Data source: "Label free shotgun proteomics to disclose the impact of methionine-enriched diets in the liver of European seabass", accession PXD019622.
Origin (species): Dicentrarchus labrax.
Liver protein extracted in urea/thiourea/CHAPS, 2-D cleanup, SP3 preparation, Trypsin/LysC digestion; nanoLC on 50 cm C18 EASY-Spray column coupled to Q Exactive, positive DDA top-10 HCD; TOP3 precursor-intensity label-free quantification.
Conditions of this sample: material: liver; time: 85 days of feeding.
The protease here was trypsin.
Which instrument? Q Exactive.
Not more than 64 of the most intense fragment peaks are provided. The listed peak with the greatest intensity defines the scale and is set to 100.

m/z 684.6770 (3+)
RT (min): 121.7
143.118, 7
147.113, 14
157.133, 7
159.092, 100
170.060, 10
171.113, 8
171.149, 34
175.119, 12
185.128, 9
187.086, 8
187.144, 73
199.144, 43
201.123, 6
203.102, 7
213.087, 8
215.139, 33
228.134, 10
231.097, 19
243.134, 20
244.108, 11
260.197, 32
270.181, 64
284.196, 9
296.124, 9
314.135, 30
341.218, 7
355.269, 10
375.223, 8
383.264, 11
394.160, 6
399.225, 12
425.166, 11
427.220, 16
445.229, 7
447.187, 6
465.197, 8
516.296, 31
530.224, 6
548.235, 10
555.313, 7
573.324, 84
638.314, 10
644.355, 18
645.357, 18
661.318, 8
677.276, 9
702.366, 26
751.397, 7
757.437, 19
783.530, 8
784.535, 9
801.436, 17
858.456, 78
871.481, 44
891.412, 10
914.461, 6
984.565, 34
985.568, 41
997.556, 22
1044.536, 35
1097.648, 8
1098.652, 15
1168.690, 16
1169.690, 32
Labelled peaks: 147.113 [y1+], 159.092 [imm. W], 187.144 [a2+], 203.102 [TE-CO internal], 213.087 [TE-H2O internal], 215.139 [b2+], 231.097 [TE internal], 244.108 [WG internal], 260.197 [y2+], 296.124 [PTD-H2O internal], 314.135 [PTD internal], 375.223 [y3+], 394.160 [TEY internal], 427.220 [b4-H2O+], 445.229 [b4+], 465.197 [TEYA internal], 555.313 [y5-H2O+], 573.324 [y5+], 661.318 [b6-H2O+], 702.366 [y6+], 801.436 [y7+], 858.456 [y8+], 891.412 [b8-H2O+], 1044.536 [y9+]
Best hit: TITEYATEVWGVEPTDLK
Probability: 0.99
Runners-up: none
PTMs: none | Elemental formula: C93H142N20O32 | Bonds covered: 10 of 17 | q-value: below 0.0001 | Organism: Dicentrarchus labrax | Precursor neutral mass: 2051.009 Da | Order taken from the database: T1-I2, T3-E4, Y5-V9, P14-T15
Likely interfering peptide: VVALLNIQPMLR (2+, m/z 683.92): 175.119 [y1+], 199.144 [b2+], 270.181 [b3+], 383.264 [b4+], 516.296 [y4+], 644.355 [y5+], 757.437 [y6+], 871.481 [y7+], 984.565 [y8+], 1097.648 [y9+], 1168.690 [y10+]